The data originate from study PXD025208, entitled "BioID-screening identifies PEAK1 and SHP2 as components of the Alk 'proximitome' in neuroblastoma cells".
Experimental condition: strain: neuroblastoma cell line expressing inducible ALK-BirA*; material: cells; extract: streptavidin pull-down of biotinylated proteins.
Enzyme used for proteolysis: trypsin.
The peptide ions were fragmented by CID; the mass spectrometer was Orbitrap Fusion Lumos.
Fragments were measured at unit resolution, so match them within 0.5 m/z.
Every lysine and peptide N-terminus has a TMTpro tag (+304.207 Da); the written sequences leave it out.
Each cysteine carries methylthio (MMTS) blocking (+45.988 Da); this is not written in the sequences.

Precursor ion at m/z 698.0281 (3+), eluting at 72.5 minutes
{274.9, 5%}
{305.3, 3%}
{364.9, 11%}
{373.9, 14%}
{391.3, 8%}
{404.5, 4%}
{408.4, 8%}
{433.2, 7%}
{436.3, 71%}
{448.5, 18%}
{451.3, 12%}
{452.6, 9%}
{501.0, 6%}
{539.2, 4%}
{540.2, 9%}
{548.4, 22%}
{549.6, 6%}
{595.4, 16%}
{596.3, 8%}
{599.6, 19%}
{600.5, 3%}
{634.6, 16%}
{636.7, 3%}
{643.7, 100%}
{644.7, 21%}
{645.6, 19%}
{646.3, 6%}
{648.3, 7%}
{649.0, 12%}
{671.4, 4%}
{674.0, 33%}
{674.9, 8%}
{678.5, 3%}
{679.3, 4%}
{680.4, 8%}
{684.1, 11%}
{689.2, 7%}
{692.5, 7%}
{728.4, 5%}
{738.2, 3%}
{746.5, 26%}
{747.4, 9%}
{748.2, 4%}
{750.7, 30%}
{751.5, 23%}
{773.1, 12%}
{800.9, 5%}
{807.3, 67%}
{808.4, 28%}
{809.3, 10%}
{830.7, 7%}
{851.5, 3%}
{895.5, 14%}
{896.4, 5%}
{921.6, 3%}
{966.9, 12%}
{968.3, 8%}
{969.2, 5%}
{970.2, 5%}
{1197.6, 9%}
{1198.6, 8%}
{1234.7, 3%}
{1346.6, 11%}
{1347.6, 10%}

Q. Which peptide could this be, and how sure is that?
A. QPCQPPPVCPTPK
Assignment confidence: 0.99

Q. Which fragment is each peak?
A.
274.9	y2²⁺
373.9	y4²⁺
433.2	b1
448.5	y5²⁺
451.3	y1
548.4	y2
599.6	b8²⁺
643.7	y9²⁺
674.0	b9²⁺
679.3	b3
728.4	y4-H2O
746.5	y4
747.4	y4 isotope
773.1	b11²⁺ or y11-H2O²⁺
807.3	b4
808.4	b4 isotope
895.5	y5
896.4	y5 isotope
1197.6	b8
1198.6	b8 isotope
1346.6	b9
1347.6	b9 isotope

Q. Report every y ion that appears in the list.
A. y1, y2, y4, y5 and y9.

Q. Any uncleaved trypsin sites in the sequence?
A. Missed cleavages: none.

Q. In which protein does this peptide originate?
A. Small proline-rich protein 2G (SPRR2G, Q9BYE4), residues 10 to 22; the same sequence is also encoded elsewhere (other genes: 4).

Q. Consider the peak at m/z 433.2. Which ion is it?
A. The signal at m/z 433.2 corresponds to b1, namely the first residue (Q), charge 1+.